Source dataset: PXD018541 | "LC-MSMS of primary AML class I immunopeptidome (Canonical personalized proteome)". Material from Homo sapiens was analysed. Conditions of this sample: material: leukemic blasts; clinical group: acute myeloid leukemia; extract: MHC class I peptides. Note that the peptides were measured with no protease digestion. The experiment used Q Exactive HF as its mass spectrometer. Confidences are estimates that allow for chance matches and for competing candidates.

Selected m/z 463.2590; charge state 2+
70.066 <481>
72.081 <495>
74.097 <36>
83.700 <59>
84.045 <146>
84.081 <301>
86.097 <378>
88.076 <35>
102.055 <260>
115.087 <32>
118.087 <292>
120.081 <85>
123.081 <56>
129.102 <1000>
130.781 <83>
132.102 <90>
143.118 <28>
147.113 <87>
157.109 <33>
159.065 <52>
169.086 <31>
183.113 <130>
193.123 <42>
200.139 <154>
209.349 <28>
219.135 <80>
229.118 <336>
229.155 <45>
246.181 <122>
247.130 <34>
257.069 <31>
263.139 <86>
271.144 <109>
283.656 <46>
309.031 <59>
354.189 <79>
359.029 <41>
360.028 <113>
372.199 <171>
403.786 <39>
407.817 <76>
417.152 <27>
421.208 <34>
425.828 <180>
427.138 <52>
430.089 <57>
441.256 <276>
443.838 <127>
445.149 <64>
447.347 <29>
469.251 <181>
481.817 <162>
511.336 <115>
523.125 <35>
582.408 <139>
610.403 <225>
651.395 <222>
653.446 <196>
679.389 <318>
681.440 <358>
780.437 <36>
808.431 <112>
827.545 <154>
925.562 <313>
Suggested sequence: RQSPPLEV
How sure: 99%
Mass error: +0.6 ppm; Backbone bonds with an ion: 5 of 7; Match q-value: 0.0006; Protein match: Transcription factor PU.1 (SPI1, P17947); Taxon: Homo sapiens
Peak labels: 72.081 [imm V] | 70.066 [imm P] | 86.097 [imm L/I] | 229.118 [y2-H2O+] | 679.389 [b6+] | 118.087 [y1+] | 441.256 [a4+] | 102.055 [imm E] | 651.395 [a6+] | 469.251 [b4+] | 372.199 [b3+] | 84.045 [imm E-H2O] | 808.431 [b7+] | 354.189 [b3-H2O+] | 283.656 [b5++] | 780.437 [a7+] | 247.130 [y2+]